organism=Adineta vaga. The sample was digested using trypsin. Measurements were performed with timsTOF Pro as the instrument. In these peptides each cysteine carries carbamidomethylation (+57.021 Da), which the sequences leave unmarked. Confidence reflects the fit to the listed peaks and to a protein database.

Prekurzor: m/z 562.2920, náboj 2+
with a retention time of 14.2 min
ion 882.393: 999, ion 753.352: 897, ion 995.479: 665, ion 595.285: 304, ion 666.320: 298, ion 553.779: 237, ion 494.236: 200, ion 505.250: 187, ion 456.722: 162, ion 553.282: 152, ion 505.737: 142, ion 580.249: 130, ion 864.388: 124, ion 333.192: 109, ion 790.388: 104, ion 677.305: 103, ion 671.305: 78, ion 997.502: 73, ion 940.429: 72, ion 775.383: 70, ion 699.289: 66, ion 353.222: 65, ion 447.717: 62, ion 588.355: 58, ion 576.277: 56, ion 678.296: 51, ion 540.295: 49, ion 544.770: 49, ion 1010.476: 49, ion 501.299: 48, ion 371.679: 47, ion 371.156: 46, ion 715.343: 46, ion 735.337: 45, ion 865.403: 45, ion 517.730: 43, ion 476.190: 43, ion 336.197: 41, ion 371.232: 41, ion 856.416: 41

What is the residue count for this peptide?
It contains 10 residues.

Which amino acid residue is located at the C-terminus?
Arginine [R].

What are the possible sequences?
1. KLESATGFDR	99%

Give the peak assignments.
b3-H2O: 353.22
b3: 371.23
y4: 494.24
prec-H2O++: 553.28
prec-NH3++: 553.78
y5: 595.29
y6: 666.32
y7-H2O: 735.34
y7: 753.35
y8-H2O: 864.39
y8: 882.39
y9: 995.48

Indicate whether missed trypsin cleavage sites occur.
No cut occurred after K1, so the count is 1.

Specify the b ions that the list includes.
b3.